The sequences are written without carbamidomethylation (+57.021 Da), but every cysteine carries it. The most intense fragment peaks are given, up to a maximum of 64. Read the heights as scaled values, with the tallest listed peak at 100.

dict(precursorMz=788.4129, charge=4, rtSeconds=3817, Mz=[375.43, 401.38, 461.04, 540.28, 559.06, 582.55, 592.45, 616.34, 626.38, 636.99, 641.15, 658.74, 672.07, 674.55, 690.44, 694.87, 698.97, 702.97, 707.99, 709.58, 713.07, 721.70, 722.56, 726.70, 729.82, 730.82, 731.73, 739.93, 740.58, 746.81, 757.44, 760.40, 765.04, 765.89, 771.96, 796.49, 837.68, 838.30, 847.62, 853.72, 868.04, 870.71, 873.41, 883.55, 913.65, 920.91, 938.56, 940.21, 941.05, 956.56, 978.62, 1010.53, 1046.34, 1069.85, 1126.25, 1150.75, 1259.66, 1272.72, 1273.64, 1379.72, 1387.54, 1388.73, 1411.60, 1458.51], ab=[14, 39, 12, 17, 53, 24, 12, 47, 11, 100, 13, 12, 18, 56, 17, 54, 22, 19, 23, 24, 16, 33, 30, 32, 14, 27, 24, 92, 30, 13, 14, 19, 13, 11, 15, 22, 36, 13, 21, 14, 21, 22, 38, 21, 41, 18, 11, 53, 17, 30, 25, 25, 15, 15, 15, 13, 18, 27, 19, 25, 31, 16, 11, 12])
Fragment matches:
375.43 y3
636.99 y10^2
641.15 b12^2
690.44 b13^2
739.93 b14^2
796.49 b15^2
913.65 y7
938.56 b9-18
940.21 b18^2
956.56 b9
1046.34 b20^2
1272.72 y10
1273.64 y10 iso1
1379.72 b13
1387.54 y11
1458.51 y12
Putative peptide: TVIDNVEGKPVQVVLTADPDFYDIFIDK (90%)
Species: Acanthamoeba castellanii | Observed mass: 3149.622 Da | Stretches of unproven order: T1-K9, P10-Q12, P19-D20, Y22-F25, I26-K28

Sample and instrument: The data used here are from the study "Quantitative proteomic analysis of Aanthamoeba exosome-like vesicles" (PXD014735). The sample originates from Acanthamoeba castellanii. The sample: strain: ATCC 30010; material: extracellular vesicles from culture supernatant; medium: PYG medium (proteose peptone yeast extract glucose); extract: exosome-like vesicle protein, trypsin digest, desalted. Digestion enzyme: trypsin. Instrument = LTQ Orbitrap; fragmentation = CID. Fragment tolerance: 0.5 m/z.